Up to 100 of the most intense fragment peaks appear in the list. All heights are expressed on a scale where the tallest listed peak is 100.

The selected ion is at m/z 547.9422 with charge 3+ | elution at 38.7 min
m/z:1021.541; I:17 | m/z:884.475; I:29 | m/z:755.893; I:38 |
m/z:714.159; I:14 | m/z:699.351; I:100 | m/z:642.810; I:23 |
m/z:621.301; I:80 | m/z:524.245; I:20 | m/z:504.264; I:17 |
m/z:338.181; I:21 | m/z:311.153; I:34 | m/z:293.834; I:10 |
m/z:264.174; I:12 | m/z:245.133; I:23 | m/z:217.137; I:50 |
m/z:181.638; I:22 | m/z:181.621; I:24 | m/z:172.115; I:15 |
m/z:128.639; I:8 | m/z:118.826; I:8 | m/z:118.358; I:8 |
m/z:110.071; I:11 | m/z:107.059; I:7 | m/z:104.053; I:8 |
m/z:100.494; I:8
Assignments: imm M 104.05, imm H 110.07, a2 217.14, b2 245.13, y5 2+ 311.15, y2 338.18, y13 3+ 504.26, y4 524.25, y5 621.30, y11 2+ 642.81, y12 2+ 699.35, y13 2+ 755.89, b8 884.48
Sequences that fit:
* MLLTRPDGHPGEYR (prob. 99%)
Mods: none
Calculated mass: 1640.8093 Da

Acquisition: The sample analysed here came from Arabidopsis thaliana. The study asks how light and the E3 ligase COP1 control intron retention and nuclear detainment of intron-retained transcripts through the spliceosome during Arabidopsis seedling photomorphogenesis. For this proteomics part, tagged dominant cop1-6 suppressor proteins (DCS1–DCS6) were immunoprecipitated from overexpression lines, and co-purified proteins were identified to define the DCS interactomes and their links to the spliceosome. The sample: genotype: DCS3 overexpression (HA tag); treatment: immunoprecipitation bait DCS3 (HA tag). Protein cleavage by trypsin. The instrument in this experiment was Orbitrap Fusion; ions were fragmented by HCD.